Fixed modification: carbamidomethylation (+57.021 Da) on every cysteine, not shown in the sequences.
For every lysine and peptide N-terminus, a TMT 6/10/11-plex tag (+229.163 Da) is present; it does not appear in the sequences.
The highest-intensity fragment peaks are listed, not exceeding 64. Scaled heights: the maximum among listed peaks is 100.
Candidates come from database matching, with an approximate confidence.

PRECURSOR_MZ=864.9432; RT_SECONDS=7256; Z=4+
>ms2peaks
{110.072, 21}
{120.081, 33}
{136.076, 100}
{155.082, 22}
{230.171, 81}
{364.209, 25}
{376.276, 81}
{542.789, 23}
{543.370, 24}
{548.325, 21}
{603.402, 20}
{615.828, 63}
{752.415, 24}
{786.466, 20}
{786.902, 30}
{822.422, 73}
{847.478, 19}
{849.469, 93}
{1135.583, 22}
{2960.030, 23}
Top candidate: GVFHGIENFVNEAAYMSQLGLTPGFGDK - 0.90
PTMs: only the fixed ones
Theoretical neutral mass: 3455.7590 Da
Intensity explained: 81%
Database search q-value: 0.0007
Organism: Danio rerio
Neutral mass: 3455.744 Da
Order taken from the database: G1-G5, I6-F9, V10-E12, A14-T22, G24-F25, G26-D27
What each peak is: 376.276: y1; 548.325: y3; 752.415: y5; 849.469: y6; 364.209: b5++; 615.828: b9++; 786.902: b12++; 822.422: b13++; 155.082: int(PG); 110.072: immonium H; 120.081: immonium F; 136.076: immonium Y; 230.171: tag ion

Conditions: This sample is of Danio rerio origin. Enzyme: trypsin. The data come from Q Exactive.